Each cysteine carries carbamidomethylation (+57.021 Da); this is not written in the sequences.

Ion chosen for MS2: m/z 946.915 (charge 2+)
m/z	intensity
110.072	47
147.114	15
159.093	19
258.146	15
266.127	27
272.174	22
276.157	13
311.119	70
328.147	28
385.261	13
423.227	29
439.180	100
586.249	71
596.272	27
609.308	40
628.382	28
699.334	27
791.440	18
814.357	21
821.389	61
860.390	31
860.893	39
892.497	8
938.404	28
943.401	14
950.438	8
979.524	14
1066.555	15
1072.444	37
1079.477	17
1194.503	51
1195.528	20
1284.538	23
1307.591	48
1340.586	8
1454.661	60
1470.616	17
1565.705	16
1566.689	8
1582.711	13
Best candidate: (ac)-MHQFIDEEPDWFEK (confidence 0.99)
Formula: C87H117N19O27S | Monoisotopic mass: 1891.8087 Da | Explained intensity: 82% | Organism: Homo sapiens | Observed mass: 1891.815 Da | Stretches of unproven order: P9-D10
Explained peaks: immonium H (110.072), y1+ (147.114), immonium W (159.093), y2-H2O+ (258.146), int HQ (266.127), y2+ (276.157), b2+ (311.119), y3+ (423.227), b3+ (439.180), b4+ (586.249), y4+ (609.308), b5+ (699.334), b6+ (814.357), y6+ (821.389), y13++ (860.390), y13++ isotope (860.893), precursor-NH3++ (938.404), b7+ (943.401), y7+ (950.438), b8+ (1072.444), y8+ (1079.477), y9+ (1194.503), b10+ (1284.538), y10+ (1307.591), y11+ (1454.661), b11+ (1470.616), y12-NH3+ (1565.705), y12+ (1582.711)

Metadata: Species: Homo sapiens. Spectra were acquired by HCD fragmentation.